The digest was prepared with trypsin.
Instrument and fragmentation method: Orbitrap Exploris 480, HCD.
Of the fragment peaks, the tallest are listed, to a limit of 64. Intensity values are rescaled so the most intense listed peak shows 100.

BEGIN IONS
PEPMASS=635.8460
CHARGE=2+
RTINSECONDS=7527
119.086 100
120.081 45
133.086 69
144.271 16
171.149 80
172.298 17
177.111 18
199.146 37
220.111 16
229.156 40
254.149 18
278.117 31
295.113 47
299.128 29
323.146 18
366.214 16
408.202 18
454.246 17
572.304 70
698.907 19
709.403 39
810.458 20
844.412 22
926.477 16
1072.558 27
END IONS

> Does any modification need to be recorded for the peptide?
Nope.

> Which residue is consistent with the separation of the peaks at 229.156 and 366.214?
The match is histidine (H): gap 137.058, residue mass 137.059.

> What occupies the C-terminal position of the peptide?
Leucine or isoleucine, i.e. L/I.

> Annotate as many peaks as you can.
y2 +PL 229.156, y3 +H 366.214, y6 +PVF 709.403, y7 +T 810.458, y9 +FD 1072.558, b2 +VV 199.146, y8-18^2+ 454.246, a2 171.149, imm. F 120.081

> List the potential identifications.
VVFDTPVFHPL
Match probability: 0.99

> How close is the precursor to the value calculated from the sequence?
The theoretical m/z is 635.8452, which gives an error of +1.3 ppm.

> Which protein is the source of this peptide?
AKT-interacting protein (aktip, Q7ZYX1), residues 141 to 151.

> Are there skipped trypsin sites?
Zero missed sites.

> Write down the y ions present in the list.
y2, y3, y6, y7 and y9.